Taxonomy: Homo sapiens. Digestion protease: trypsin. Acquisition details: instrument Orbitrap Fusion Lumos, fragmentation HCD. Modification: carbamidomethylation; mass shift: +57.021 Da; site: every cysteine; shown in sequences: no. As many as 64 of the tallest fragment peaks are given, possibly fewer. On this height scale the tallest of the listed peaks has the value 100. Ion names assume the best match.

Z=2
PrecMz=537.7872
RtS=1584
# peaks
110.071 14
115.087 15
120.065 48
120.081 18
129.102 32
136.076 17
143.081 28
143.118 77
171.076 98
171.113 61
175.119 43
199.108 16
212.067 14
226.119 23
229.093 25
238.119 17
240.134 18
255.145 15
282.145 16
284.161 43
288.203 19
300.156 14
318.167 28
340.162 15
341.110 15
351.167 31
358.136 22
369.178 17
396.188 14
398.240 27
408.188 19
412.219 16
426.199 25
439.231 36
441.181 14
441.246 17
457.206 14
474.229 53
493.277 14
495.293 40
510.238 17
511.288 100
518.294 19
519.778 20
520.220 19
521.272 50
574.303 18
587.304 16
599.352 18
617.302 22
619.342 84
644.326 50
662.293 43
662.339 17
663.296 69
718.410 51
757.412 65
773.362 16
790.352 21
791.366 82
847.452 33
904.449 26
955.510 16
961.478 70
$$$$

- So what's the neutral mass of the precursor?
  By the relation M = (m/z − 1.00728) × 2, M is 1073.560 Da.

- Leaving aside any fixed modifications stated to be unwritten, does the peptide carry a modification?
  No, none.

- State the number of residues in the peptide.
  A total of 10 residues.

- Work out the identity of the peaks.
  120.065 is y1, 143.118 is a2, 171.113 is b2, 300.156 is y3-H2O, 318.167 is y3, 396.188 is y7^2, 644.326 is y6-H2O, 662.339 is y6, 757.412 is b7, 773.362 is y7-H2O, 791.366 is y7, 904.449 is y8, 955.510 is b9, 961.478 is y9

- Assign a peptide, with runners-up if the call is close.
  #1 LGIEKTDPTT - near certain

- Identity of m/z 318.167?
  At m/z 318.167 the ion is y3, which denotes the last 3 residues (PTT), charge 1+.

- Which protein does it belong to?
  C-1-tetrahydrofolate synthase, cytoplasmic (MTHFD1, P11586), residues 500 to 509.

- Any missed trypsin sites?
  Cleavage did not occur after K5; the total is 1.